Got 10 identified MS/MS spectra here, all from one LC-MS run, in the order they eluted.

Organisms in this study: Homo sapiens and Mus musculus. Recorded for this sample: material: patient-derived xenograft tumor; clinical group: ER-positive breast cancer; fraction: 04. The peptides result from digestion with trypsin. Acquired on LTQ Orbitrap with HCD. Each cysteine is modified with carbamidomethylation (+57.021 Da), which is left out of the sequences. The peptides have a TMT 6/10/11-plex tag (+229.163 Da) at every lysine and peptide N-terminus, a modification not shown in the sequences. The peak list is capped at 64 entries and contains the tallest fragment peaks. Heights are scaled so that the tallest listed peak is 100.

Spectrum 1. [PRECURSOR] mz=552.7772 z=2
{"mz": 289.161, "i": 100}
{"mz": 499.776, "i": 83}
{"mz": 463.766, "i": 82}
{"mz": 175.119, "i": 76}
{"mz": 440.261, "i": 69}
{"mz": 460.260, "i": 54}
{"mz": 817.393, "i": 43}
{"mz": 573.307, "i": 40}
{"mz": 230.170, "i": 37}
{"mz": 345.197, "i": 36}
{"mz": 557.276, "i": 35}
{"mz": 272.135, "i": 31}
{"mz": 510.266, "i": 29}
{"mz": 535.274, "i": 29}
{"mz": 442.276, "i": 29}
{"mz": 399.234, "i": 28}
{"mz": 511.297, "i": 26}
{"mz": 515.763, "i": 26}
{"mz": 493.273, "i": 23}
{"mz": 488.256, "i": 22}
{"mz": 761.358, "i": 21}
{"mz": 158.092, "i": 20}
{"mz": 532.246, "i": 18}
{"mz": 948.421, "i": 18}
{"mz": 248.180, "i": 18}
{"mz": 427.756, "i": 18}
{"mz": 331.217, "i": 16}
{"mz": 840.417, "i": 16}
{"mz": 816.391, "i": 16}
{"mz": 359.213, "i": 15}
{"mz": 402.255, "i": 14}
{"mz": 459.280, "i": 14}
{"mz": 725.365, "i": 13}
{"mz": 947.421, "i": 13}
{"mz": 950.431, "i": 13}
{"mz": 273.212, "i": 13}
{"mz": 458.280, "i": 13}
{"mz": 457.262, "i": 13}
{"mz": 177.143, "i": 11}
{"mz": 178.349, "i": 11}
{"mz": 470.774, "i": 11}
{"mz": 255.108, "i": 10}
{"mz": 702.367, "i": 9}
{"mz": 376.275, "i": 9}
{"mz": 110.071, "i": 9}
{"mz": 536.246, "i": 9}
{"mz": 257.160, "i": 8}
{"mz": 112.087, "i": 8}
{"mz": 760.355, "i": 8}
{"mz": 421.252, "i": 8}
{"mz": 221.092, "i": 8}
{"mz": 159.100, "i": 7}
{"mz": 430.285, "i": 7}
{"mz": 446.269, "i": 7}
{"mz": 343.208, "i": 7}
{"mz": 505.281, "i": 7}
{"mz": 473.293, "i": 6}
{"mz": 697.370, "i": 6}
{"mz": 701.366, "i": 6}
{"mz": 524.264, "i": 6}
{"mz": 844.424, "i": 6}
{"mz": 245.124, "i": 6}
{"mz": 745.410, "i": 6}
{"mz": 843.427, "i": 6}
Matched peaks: 175.119 is y1+ | 289.161 is y2+ | 532.246 is y4+ | 760.355 is y6+ | 345.197 is b1+ | 458.280 is b2+ | 573.307 is b3+ | 701.366 is b4+ | 816.391 is b5+ | 158.092 is y1-NH3+ | 272.135 is y2-NH3+ | 430.285 is a2+ | 112.087 is immonium R-NH3 | 230.170 is tag ion
Top candidate: DIDQDNR (confidence 99%)

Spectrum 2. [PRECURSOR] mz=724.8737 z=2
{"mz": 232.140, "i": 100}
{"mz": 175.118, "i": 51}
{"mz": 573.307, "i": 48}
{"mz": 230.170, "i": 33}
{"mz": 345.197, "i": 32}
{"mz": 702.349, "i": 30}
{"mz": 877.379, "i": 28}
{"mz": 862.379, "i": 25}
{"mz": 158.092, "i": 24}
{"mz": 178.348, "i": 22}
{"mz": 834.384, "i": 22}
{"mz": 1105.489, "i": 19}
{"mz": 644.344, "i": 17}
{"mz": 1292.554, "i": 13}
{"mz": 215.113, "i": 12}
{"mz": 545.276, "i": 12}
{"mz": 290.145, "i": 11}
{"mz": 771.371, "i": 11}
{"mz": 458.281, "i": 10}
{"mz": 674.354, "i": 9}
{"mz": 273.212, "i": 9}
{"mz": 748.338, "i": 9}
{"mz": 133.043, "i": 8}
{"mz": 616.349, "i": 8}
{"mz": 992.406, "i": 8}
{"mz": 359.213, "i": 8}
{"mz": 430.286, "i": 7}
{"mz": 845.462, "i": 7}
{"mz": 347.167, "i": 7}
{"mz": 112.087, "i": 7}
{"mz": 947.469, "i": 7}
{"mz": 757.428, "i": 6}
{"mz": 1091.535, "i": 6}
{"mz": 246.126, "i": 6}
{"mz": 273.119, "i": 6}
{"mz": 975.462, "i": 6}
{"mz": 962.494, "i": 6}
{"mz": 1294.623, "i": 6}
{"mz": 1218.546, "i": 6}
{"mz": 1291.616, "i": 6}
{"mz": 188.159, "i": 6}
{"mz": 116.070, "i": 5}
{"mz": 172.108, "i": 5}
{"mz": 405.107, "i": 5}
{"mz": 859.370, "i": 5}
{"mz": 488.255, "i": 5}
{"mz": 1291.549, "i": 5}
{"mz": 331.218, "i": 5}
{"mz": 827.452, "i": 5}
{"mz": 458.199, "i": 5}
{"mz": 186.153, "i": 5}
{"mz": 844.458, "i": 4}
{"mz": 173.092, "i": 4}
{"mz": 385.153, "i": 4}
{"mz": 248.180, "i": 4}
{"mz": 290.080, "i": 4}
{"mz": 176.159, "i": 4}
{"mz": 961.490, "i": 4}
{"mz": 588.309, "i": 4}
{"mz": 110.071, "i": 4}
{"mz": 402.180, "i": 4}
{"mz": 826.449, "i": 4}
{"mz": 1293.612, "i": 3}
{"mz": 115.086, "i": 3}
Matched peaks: 175.118 is y1+ | 290.145 is y2+ | 961.490 is y9+ | 359.213 is b1+ | 488.255 is b2+ | 545.276 is b3+ | 644.344 is b4+ | 757.428 is b5+ | 844.458 is b6+ | 158.092 is y1-NH3+ | 273.119 is y2-NH3+ | 826.449 is b6-H2O+ | 331.218 is a1+ | 616.349 is a4+ | 112.087 is immonium R-NH3 | 230.170 is tag ion
Top candidate: EEGVISVSEDR (confidence 99%)

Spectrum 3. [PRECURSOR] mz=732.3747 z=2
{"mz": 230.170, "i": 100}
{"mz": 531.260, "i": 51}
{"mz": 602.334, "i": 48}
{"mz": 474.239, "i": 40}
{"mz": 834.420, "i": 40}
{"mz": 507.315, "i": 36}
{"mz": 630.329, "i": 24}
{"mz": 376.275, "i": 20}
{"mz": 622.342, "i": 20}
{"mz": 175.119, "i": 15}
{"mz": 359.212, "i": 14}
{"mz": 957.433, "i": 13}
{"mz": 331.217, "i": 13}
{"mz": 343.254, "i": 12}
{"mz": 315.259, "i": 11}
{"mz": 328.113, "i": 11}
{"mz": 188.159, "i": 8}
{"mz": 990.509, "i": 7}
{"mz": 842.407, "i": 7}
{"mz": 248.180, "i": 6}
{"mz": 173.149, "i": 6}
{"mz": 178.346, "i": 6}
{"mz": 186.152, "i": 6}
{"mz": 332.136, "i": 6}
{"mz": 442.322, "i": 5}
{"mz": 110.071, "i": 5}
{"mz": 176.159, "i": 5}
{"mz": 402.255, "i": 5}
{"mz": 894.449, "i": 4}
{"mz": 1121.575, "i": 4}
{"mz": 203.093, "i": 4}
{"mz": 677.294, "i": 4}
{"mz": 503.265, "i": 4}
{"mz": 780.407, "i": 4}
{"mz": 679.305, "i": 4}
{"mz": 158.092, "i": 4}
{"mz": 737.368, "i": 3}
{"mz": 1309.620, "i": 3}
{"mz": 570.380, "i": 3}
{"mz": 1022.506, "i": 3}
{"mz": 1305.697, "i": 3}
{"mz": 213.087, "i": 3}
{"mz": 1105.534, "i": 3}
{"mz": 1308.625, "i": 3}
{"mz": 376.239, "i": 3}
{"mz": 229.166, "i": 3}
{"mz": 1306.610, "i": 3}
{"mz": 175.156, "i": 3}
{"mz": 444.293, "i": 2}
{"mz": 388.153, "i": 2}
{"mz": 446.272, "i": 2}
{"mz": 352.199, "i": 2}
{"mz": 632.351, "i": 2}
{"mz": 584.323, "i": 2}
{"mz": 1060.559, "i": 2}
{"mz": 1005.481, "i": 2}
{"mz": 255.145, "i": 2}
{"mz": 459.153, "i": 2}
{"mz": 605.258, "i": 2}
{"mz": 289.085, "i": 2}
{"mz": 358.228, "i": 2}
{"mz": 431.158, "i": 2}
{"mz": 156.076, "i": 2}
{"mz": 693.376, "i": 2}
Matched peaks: 376.275 is y1+ | 507.315 is y2+ | 622.342 is y3+ | 737.368 is y4+ | 834.420 is y5+ | 990.509 is y7+ | 1105.534 is y8+ | 359.212 is b1+ | 474.239 is b2+ | 531.260 is b3+ | 630.329 is b4+ | 842.407 is b6+ | 957.433 is b7+ | 331.217 is a1+ | 503.265 is a3+ | 602.334 is a4+ | 213.087 is internal PD | 328.113 is internal PDD | 459.153 is internal PDDM | 230.170 is tag ion
Top candidate: EDGVPDDMK (confidence 99%)

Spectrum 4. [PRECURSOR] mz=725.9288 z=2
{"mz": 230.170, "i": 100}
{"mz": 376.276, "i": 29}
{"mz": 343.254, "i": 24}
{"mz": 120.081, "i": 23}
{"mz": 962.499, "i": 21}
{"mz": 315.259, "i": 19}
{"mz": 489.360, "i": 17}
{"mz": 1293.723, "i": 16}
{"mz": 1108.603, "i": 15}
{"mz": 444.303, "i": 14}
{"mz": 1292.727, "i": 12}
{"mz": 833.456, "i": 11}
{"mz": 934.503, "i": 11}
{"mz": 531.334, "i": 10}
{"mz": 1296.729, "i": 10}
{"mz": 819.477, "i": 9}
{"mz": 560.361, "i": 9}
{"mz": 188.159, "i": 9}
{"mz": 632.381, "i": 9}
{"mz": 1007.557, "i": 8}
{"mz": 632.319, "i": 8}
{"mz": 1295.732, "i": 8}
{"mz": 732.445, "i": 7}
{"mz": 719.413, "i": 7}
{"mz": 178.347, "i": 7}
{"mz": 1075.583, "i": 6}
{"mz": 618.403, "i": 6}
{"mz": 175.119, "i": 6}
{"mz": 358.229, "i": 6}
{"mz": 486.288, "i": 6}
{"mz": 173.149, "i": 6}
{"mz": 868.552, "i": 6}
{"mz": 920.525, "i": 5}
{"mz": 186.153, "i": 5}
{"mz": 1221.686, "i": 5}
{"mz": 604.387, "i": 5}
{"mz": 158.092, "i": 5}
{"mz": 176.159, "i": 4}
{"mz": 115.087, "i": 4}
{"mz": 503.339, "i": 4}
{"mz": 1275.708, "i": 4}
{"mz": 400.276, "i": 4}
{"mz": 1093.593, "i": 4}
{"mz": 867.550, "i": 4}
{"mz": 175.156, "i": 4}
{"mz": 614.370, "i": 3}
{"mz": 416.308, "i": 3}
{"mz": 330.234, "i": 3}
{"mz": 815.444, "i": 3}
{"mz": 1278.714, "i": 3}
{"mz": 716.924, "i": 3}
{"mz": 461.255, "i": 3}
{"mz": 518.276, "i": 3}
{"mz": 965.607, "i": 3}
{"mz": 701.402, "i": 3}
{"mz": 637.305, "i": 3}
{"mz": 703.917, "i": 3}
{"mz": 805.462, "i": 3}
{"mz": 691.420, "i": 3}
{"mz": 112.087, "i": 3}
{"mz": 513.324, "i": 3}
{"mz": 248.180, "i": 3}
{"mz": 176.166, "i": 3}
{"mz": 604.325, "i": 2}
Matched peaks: 376.276 is y1+ | 489.360 is y2+ | 618.403 is y3+ | 732.445 is y4+ | 819.477 is y5+ | 920.525 is y6+ | 1007.557 is y7+ | 1108.603 is y8+ | 343.254 is b1+ | 444.303 is b2+ | 531.334 is b3+ | 632.381 is b4+ | 719.413 is b5+ | 833.456 is b6+ | 962.499 is b7+ | 1075.583 is b8+ | 513.324 is b3-H2O+ | 614.370 is b4-H2O+ | 701.402 is b5-H2O+ | 815.444 is b6-H2O+ | 315.259 is a1+ | 416.308 is a2+ | 503.339 is a3+ | 604.387 is a4+ | 691.420 is a5+ | 805.462 is a6+ | 934.503 is a7+ | 716.924 is precursor-H2O++ | 230.170 is tag ion
Top candidate: LTSTSNELK (confidence 99%)

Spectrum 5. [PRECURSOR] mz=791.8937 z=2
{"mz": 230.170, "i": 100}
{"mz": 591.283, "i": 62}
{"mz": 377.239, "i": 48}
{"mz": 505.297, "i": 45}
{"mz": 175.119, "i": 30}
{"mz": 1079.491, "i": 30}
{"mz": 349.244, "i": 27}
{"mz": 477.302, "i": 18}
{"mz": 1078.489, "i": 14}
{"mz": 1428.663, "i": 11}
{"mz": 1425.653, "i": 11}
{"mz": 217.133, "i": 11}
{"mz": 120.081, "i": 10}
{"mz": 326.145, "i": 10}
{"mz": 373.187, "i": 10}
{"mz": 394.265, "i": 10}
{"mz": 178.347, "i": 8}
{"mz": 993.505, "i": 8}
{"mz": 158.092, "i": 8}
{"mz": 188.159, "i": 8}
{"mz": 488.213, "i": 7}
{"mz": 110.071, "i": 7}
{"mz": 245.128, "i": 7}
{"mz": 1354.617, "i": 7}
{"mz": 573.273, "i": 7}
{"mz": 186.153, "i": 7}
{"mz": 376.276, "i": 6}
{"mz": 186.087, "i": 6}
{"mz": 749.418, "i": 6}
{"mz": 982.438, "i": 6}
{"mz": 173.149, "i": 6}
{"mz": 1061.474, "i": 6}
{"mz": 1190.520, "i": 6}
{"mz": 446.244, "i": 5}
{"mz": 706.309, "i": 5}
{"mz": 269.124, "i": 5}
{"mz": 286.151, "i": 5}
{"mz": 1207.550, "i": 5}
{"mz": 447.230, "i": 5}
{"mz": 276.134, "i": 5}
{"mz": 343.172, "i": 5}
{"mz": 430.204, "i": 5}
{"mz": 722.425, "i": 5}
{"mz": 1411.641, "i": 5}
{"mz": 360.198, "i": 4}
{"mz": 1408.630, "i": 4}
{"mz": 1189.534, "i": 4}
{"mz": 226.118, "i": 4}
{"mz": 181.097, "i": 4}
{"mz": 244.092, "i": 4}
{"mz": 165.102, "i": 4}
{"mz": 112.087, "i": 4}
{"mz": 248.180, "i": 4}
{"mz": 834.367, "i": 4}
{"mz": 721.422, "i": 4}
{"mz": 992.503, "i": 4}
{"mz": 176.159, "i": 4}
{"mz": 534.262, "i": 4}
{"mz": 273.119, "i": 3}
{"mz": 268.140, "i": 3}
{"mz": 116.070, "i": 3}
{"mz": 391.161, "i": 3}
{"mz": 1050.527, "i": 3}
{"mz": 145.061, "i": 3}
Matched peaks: 175.119 is y1+ | 360.198 is y3+ | 447.230 is y4+ | 534.262 is y5+ | 591.283 is y6+ | 706.309 is y7+ | 834.367 is y8+ | 1078.489 is y10+ | 377.239 is b1+ | 505.297 is b2+ | 749.418 is b4+ | 992.503 is b6+ | 158.092 is y1-NH3+ | 286.151 is y2-NH3+ | 343.172 is y3-NH3+ | 430.204 is y4-NH3+ | 573.273 is y6-H2O+ | 349.244 is a1+ | 477.302 is a2+ | 721.422 is a4+ | 145.061 is internal GS | 186.087 is internal GQ | 217.133 is internal PF-CO | 226.118 is internal QP | 244.092 is internal QD | 245.128 is internal PF | 273.119 is internal SGQ | 276.134 is internal FQ | 373.187 is internal QPF | 391.161 is internal FQD | 488.213 is internal PFQD | 112.087 is immonium R-NH3 | 120.081 is immonium F | 230.170 is tag ion
Top candidate: FQPFQDGSSGQR (confidence 99%)

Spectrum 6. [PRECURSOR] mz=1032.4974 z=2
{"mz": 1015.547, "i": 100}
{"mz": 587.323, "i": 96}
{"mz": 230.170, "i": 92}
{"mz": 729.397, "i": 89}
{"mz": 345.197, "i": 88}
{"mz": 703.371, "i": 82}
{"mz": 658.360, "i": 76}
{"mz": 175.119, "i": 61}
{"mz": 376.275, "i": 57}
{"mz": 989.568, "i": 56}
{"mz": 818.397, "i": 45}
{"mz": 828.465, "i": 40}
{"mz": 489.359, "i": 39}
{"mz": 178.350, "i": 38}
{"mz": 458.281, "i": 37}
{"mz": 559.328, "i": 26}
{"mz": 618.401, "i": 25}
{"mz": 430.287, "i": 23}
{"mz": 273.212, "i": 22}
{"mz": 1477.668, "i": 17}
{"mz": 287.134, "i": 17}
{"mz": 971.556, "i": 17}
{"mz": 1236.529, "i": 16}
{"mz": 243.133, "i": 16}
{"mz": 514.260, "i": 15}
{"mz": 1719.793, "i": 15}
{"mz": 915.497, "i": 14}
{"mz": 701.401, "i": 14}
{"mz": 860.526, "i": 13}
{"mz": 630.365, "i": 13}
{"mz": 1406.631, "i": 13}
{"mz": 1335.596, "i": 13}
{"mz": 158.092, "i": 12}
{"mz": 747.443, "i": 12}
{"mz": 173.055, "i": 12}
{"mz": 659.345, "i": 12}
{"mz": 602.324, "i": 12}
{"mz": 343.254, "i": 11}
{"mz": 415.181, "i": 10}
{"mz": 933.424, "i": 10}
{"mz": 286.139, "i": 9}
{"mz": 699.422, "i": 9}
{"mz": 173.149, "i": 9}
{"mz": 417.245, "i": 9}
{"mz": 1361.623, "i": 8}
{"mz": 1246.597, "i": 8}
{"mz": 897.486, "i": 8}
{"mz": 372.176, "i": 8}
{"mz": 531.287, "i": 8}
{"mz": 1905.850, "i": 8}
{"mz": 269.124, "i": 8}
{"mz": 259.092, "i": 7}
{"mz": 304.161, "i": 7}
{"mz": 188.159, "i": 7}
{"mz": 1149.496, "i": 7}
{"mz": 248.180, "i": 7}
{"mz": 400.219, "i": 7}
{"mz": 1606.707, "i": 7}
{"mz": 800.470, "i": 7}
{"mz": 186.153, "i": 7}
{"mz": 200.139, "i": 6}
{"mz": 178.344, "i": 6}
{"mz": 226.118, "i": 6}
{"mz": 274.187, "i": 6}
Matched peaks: 175.119 is y1+ | 304.161 is y2+ | 417.245 is y3+ | 531.287 is y4+ | 602.324 is y5+ | 703.371 is y6+ | 818.397 is y7+ | 933.424 is y8+ | 1149.496 is y10+ | 1236.529 is y11+ | 1335.596 is y12+ | 1406.631 is y13+ | 1477.668 is y14+ | 1606.707 is y15+ | 1719.793 is y16+ | 345.197 is b1+ | 458.281 is b2+ | 587.323 is b3+ | 658.360 is b4+ | 729.397 is b5+ | 828.465 is b6+ | 915.497 is b7+ | 1246.597 is b10+ | 1361.623 is b11+ | 158.092 is y1-NH3+ | 287.134 is y2-NH3+ | 400.219 is y3-NH3+ | 514.260 is y4-NH3+ | 897.486 is b7-H2O+ | 430.287 is a2+ | 559.328 is a3+ | 630.365 is a4+ | 701.401 is a5+ | 800.470 is a6+ | 243.133 is internal LE | 230.170 is tag ion
Top candidate: DLEAAVSSEDDTANLER (confidence 99%)

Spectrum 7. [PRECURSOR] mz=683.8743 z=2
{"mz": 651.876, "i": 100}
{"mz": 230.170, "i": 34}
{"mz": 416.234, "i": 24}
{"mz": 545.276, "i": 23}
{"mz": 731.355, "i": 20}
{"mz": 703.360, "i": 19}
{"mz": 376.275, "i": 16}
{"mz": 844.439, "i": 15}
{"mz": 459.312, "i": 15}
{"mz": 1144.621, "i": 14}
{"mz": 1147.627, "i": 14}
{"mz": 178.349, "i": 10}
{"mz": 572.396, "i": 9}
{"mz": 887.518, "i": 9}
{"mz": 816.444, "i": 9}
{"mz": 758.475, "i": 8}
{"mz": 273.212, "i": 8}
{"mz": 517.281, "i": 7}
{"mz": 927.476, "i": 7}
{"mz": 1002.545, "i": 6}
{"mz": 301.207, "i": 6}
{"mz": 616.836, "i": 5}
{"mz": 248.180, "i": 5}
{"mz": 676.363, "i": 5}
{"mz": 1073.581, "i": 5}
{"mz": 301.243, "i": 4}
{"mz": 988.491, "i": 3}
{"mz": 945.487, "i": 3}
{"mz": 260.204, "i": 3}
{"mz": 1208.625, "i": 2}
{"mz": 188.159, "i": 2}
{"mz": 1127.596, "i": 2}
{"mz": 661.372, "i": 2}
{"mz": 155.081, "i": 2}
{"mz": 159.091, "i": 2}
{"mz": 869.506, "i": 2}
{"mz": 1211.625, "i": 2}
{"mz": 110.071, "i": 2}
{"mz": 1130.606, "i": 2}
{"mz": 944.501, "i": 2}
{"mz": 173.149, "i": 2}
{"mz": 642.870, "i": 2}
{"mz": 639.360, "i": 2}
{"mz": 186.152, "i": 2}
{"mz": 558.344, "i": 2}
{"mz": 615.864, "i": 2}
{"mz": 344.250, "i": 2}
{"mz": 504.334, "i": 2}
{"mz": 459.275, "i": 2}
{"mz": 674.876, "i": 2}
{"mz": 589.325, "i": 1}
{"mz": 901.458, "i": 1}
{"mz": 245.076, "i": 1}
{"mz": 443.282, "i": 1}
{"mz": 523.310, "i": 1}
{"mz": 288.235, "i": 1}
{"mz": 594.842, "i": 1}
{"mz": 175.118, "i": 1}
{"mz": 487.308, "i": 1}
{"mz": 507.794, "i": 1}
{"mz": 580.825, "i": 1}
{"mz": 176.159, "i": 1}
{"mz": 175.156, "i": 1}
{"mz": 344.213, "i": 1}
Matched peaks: 376.275 is y1+ | 523.310 is y2+ | 301.207 is b1+ | 416.234 is b2+ | 545.276 is b3+ | 731.355 is b4+ | 844.439 is b5+ | 459.312 is y2-CH4SO+ | 572.396 is y3-CH4SO+ | 758.475 is y4-CH4SO+ | 887.518 is y5-CH4SO+ | 1002.545 is y6-CH4SO+ | 927.476 is b6-CH4SO+ | 273.212 is a1+ | 517.281 is a3+ | 703.360 is a4+ | 816.444 is a5+ | 651.876 is precursor-CH4SO++ | 674.876 is precursor-H2O++ | 159.091 is immonium W | 230.170 is tag ion
Top candidate: ADEWLM[Oxidation]K (confidence 99%)

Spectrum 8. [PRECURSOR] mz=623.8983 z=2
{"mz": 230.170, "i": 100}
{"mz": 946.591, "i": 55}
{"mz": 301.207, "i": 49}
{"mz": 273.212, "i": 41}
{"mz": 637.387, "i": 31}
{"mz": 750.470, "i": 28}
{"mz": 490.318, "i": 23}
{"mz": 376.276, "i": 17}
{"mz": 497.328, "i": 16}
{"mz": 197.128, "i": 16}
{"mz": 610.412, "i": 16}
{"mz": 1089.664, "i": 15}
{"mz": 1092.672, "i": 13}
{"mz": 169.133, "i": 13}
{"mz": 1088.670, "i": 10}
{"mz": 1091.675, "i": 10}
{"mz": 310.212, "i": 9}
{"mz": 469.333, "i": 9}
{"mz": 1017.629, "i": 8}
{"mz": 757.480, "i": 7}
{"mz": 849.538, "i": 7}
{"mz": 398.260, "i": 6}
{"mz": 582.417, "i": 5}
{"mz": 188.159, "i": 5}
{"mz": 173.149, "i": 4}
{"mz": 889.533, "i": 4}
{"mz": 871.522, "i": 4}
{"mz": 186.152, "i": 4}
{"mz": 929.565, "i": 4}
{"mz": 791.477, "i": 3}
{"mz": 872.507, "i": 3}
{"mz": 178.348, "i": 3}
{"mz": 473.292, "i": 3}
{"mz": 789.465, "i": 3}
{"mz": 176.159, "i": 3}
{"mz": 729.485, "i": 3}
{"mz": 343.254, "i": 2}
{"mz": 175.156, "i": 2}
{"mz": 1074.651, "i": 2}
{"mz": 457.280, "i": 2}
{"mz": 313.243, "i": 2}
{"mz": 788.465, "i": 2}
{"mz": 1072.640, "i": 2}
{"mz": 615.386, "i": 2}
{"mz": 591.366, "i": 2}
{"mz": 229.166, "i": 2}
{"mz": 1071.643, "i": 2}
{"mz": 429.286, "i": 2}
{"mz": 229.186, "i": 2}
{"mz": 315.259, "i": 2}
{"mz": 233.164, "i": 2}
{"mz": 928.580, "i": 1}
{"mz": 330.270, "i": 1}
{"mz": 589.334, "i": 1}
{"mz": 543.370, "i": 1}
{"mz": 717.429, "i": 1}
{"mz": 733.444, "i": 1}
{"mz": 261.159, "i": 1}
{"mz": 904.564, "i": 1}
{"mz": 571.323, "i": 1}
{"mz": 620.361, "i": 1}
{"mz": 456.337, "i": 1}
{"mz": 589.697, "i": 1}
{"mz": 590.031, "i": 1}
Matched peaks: 376.276 is y1+ | 490.318 is y2+ | 637.387 is y3+ | 750.470 is y4+ | 849.538 is y5+ | 946.591 is y6+ | 301.207 is b1+ | 398.260 is b2+ | 497.328 is b3+ | 610.412 is b4+ | 757.480 is b5+ | 871.522 is b6+ | 473.292 is y2-NH3+ | 620.361 is y3-NH3+ | 733.444 is y4-NH3+ | 929.565 is y6-NH3+ | 273.212 is a1+ | 469.333 is a3+ | 582.417 is a4+ | 729.485 is a5+ | 615.386 is precursor-NH3++ | 169.133 is internal PV-CO | 197.128 is internal PV | 233.164 is internal LF-CO | 261.159 is internal LF | 310.212 is internal PVL | 457.280 is internal PVLF | 571.323 is internal PVLFN | 230.170 is tag ion
Top candidate: APVLFNK (confidence 99%)

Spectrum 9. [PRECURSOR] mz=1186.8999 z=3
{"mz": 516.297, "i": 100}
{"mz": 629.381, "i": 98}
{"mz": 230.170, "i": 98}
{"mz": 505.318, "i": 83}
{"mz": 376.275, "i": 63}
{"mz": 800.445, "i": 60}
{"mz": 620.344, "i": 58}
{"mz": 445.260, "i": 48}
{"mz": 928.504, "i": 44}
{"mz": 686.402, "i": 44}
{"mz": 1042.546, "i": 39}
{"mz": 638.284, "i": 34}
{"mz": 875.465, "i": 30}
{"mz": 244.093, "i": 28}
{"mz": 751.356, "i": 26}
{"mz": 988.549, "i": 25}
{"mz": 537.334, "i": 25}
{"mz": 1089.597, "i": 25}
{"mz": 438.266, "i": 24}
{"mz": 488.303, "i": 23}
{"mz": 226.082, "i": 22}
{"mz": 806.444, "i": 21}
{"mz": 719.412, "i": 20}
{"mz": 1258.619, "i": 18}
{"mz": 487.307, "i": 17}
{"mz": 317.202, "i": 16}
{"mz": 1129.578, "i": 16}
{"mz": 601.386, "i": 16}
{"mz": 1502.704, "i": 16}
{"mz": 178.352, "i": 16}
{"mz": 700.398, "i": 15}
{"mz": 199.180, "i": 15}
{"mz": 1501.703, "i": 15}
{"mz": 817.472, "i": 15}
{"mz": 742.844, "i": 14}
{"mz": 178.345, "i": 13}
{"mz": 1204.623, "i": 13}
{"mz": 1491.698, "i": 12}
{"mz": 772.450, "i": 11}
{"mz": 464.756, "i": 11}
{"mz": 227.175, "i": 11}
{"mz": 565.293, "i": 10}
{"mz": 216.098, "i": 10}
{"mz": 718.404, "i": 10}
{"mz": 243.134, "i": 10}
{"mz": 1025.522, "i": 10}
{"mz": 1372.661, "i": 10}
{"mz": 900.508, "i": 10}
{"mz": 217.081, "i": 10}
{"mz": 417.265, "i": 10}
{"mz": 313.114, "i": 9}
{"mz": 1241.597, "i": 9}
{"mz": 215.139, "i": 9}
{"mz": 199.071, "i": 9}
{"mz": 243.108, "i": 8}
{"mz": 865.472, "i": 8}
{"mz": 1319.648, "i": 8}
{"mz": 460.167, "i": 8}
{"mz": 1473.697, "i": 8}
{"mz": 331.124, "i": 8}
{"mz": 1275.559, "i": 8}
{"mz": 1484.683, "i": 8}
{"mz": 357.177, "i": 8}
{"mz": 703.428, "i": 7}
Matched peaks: 376.275 is y1+ | 718.404 is y4+ | 865.472 is y5+ | 438.266 is b2+ | 537.334 is b3+ | 700.398 is b4+ | 1275.559 is b9+ | 638.284 is b9++ | 1089.597 is y7-NH3+ | 230.170 is tag ion
Top candidate: AHVYCEGNDVYDVMLNQTNLQFNNNK (confidence 90%)

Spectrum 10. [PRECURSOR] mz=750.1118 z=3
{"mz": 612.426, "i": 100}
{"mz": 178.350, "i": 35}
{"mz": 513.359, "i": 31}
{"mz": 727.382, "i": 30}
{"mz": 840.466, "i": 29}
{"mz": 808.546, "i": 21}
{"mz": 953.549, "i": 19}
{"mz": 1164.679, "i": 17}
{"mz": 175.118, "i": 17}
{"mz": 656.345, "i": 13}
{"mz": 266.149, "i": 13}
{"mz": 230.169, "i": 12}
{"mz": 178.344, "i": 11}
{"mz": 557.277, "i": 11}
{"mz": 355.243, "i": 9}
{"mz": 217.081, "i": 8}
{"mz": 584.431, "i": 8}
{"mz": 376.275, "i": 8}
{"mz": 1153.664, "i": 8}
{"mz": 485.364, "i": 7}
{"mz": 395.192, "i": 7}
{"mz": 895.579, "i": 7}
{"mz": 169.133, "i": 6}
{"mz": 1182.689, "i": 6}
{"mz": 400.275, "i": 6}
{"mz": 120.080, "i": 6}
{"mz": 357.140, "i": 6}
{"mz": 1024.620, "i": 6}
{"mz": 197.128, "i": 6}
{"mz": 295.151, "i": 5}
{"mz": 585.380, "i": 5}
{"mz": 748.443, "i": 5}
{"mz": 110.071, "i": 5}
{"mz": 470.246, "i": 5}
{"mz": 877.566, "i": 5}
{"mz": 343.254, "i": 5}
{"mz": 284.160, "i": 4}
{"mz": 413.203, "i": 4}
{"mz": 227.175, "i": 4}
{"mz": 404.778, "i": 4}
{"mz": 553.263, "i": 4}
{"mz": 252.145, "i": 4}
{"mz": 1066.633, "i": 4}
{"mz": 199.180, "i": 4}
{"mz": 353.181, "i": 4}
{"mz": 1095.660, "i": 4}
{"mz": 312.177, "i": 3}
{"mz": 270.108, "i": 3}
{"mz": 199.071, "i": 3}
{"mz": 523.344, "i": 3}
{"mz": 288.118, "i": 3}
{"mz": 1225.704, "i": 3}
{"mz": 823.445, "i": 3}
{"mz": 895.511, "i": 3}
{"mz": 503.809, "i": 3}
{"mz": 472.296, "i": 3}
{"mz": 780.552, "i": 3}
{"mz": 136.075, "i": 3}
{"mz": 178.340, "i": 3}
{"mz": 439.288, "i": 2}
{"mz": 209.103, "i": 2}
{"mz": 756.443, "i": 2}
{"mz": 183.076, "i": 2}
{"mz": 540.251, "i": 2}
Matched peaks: 175.118 is y1+ | 312.177 is y2+ | 470.246 is y4+ | 557.277 is y5+ | 656.345 is y6+ | 727.382 is y7+ | 840.466 is y8+ | 953.549 is y9+ | 1066.633 is y10+ | 1153.664 is y11+ | 343.254 is b1+ | 400.275 is b2+ | 513.359 is b3+ | 612.426 is b4+ | 808.546 is b6+ | 895.579 is b7+ | 1024.620 is b8+ | 1095.660 is b9+ | 1182.689 is b10+ | 295.151 is y2-NH3+ | 540.251 is y5-NH3+ | 823.445 is y8-NH3+ | 877.566 is b7-H2O+ | 1164.679 is b10-H2O+ | 485.364 is a3+ | 584.431 is a4+ | 780.552 is a6+ | 169.133 is internal VP-CO | 197.128 is internal VP | 199.071 is internal SE-H2O | 199.180 is internal II-CO | 209.103 is internal AH | 217.081 is internal SE | 227.175 is internal II | 266.149 is internal PVS-H2O | 270.108 is internal SEA-H2O | 284.160 is internal PVS | 288.118 is internal SEA | 413.203 is internal PVSE | 110.071 is immonium H | 230.169 is tag ion
Top candidate: LGLVPVSEASIIIAVSSAHR (confidence 99%)